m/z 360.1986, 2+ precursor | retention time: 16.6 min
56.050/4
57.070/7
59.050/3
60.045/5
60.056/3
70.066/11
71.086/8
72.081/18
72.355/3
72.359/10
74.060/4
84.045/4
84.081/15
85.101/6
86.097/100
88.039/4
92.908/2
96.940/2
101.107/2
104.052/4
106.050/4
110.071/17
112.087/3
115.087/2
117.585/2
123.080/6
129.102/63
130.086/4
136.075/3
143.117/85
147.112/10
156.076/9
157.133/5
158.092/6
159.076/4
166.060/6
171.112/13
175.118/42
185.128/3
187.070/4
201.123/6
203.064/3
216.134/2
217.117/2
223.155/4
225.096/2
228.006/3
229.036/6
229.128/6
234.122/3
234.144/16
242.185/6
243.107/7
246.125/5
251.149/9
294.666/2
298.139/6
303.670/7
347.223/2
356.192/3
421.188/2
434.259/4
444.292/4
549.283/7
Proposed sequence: GLDSLKS (98%)
Molecular formula: C30H54N8O12
Theoretical neutral mass: 718.3861 Da
Error: -4.8 ppm
Explained intensity: 42%
Protein match: Rubrerythrin (rbr, A0A0K2GJA4)
Location: 135-141
Measured neutral mass: 718.383 Da
Order taken from the database: G1-L2
Peak annotations:
mz,ion
86.10,immonium L/I
143.12,a2
234.14,y2
84.08,immonium K-NH3
171.11,b2
549.28,y5
60.05,immonium S
106.05,y1
434.26,y4
88.04,y1-H2O
347.22,y3
217.12,y2-NH3
216.13,y2-H2O
101.11,immonium K

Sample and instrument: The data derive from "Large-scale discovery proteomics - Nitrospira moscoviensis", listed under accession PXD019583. The sample was prepared from Nitrospira moscoviensis. Conditions of this sample: run type: fraction series; strain: M-1; genome: NZ_CP011801.1; material: cells; medium: NOB mineral salts medium with nitrite; setting: membrane bioreactor, steady state; extract: soluble protein fraction, high pH reversed-phase fractionated; fraction: high pH fraction 8. The proteins underwent trypsin digestion. What were the spectra measured on? Q Exactive.